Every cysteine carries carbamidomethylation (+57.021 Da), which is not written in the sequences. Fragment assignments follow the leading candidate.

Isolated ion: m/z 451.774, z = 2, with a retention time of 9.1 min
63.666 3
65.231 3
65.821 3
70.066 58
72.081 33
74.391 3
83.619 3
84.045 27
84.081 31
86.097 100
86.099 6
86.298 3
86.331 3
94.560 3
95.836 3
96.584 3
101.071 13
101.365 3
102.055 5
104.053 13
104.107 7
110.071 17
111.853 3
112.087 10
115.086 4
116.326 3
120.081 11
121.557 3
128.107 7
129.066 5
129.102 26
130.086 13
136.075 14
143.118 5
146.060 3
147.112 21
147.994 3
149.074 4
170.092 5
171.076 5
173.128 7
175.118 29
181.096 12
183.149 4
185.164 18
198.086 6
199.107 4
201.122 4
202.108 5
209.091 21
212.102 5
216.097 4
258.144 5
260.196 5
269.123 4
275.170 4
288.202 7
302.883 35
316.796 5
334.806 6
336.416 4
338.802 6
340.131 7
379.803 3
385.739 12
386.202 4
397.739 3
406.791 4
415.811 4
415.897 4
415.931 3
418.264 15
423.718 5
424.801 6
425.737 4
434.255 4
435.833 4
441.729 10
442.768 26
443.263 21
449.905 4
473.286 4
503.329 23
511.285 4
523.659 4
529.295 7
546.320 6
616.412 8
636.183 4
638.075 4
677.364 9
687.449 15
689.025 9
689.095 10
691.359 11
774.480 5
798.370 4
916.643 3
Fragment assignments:
m/z 175.118: y(1)
m/z 288.202: y(2)
m/z 503.329: y(4)
m/z 616.412: y(5)
m/z 687.449: y(6)
m/z 774.480: y(7)
m/z 216.097: b(2)
m/z 198.086: b(2)-H2O
m/z 269.123: b(3)-H2O
m/z 101.071: a(1)
m/z 442.768: precursor-H2O++
m/z 443.263: precursor-NH3++
m/z 84.045: imm(Q-NH3)
m/z 84.081: imm(K-NH3)
m/z 86.097: imm(L/I)
m/z 112.087: imm(R-NH3)
Matches:
* QSALSKLR (prob. 98%)
Mods: none
Chemical formula: C38H71N13O12
Calculated mass: 901.5345 Da
Cleavages seen: 6 of 7
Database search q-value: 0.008
Protein match: Methylcrotonoyl-CoA carboxylase subunit alpha, mitochondrial (Mccc1, Q99MR8)
Species: Mus musculus

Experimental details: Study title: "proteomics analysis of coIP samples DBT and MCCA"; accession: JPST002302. Source species: Mus musculus. Sample details: treatment: anti-MCCA antibody pull-down. The proteins were cleaved with trypsin. The instrument in this experiment was Q Exactive; ions were fragmented by HCD.